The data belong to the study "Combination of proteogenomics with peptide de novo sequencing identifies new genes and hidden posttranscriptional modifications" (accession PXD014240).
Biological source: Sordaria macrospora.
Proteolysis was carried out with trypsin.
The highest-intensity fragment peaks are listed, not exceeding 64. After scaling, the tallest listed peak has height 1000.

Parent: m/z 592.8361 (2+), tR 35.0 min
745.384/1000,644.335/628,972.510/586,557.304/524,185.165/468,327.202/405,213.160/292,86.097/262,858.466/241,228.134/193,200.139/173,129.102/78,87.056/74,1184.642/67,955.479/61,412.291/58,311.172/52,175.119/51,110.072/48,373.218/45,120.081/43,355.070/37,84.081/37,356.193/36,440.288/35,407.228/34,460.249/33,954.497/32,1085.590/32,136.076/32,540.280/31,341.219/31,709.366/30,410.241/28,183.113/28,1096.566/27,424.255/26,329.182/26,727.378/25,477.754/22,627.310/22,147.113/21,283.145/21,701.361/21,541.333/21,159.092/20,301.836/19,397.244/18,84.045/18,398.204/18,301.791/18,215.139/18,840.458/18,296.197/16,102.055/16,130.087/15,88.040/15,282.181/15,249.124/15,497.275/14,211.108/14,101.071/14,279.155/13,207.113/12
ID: VLNLTSPSPTR (0.99)
Modifications: none
Elemental formula: C51H89N15O17
Calculated mass: 1183.6561 Da
Organism: Sordaria macrospora
Neutral mass: 1183.658 Da
Residues the ladder does not order: P9-T10
Annotated peaks:
745.384/1000 y7,644.335/628 y6,972.510/586 y9,557.304/524 y5,185.165/468 a2,327.202/405 b3,213.160/292 b2,86.097/262 imm(L/I),858.466/241 y8,228.134/193 LN internal,200.139/173 LN-CO internal,129.102/78 none,87.056/74 imm(N),1184.642/67 none,955.479/61 y9-NH3,412.291/58 a4,311.172/52 NLT-H2O internal,175.119/51 y1,110.072/48 none,373.218/45 y3,120.081/43 none,355.070/37 none,84.081/37 none,356.193/36 y3-NH3,440.288/35 b4,407.228/34 none,460.249/33 y4,954.497/32 y9-H2O,1085.590/32 y10,136.076/32 none,540.280/31 y5-NH3,341.219/31 LNL internal,709.366/30 none,410.241/28 none,183.113/28 none,1096.566/27 none,424.255/26 none,329.182/26 NLT internal,727.378/25 y7-H2O,477.754/22 y9-H2O++,627.310/22 y6-NH3,147.113/21 none,283.145/21 none,701.361/21 none,541.333/21 b5,159.092/20 none,301.836/19 none,397.244/18 none,84.045/18 none,398.204/18 none,301.791/18 none,215.139/18 LT internal,840.458/18 y8-H2O,296.197/16 none,102.055/16 none,130.087/15 none,88.040/15 none,282.181/15 none,249.124/15 none,497.275/14 none,211.108/14 none,101.071/14 none,279.155/13 y5++,207.113/12 none